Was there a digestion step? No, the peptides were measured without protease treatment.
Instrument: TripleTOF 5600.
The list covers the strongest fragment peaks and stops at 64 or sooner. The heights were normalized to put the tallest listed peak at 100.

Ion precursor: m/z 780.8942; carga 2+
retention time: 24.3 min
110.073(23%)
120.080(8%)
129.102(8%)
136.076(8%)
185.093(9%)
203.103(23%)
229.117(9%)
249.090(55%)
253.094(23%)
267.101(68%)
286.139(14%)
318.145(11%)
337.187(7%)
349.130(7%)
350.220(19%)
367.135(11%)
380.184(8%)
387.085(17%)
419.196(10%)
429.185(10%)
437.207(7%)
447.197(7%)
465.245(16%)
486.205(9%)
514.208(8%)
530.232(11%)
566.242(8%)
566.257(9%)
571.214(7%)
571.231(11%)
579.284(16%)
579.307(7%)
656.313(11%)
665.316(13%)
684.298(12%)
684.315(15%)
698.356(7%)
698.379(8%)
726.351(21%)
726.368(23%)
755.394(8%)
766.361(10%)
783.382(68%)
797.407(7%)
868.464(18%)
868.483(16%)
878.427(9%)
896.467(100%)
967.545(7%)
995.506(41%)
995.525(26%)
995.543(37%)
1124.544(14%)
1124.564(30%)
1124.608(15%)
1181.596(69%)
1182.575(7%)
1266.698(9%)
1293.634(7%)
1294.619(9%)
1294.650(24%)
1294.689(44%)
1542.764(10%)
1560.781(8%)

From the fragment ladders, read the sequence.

The precursor ion (m/z 780.8942, charge 2+) has a neutral mass of 1559.774 Da.

From the C-terminus, the y series, with water plus one proton (19.018) as its origin:
y2 267.101: +248.083 = a gap that could be M(+15.99) + T
y3 380.184: +113.083 = L/I
y4 437.207: +57.023 = G
y5 566.242: +129.035 = E
y6 665.316: +99.074 = V
Remainder from the last y ion to MH+: 895.47 = an unassigned stretch

From the N-terminus, the b series, with one proton (1.007) as its origin:
b? 350.220: +349.213 = an unassigned stretch
b? 465.245: +115.025 = D
b? 579.284: +114.039 = N
b? 726.351: +147.067 = F
b? 783.382: +57.031 = G
b? 896.467: +113.085 = L/I
b? 995.525: +99.058 = V
b? 1124.564: +129.039 = E
b? 1181.596: +57.032 = G
b? 1294.689: +113.093 = L/I
From the last b ion to the whole peptide (MH+ - H2O): 248.08 = a gap that could be M(+15.99) + T

From these steps alone: [349.213]DNFGLVEGL[248.083]. L stands for leucine or isoleucine, which have the same mass.

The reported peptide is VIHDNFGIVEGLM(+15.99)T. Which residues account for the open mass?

VIH weighs 349.211, for the gap of 349.213.
M(+15.99)T weighs 248.083, for the gap of 248.083.
Total: 1559.765 Da calculated, 1559.774 Da from the precursor.

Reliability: near certain, 99%
Ion assignments: 110.073 = H immonium | 120.080 = F immonium | 203.103 = y2-CH4SO+ | 229.117 = int. VE | 249.090 = y2-H2O+ | 253.094 = int. HD | 267.101 = y2+ | 286.139 = int. VEG | 318.145 = int. GLM(+15.99) | 350.220 = b3+ | 367.135 = int. HDN | 380.184 = y3+ | 419.196 = y4-H2O+ | 437.207 = y4+ | 465.245 = b4+ | 566.242 = y5+ | 579.284 = b5+ | 665.316 = y6+ | 698.356 = a6+ | 726.351 = b6+ | 766.361 = b7-NH3+ | 783.382 = b7+ | 868.464 = a8+ | 896.467 = b8+ | 995.525 = b9+ | 1124.564 = b10+ | 1181.596 = b11+ | 1294.689 = b12+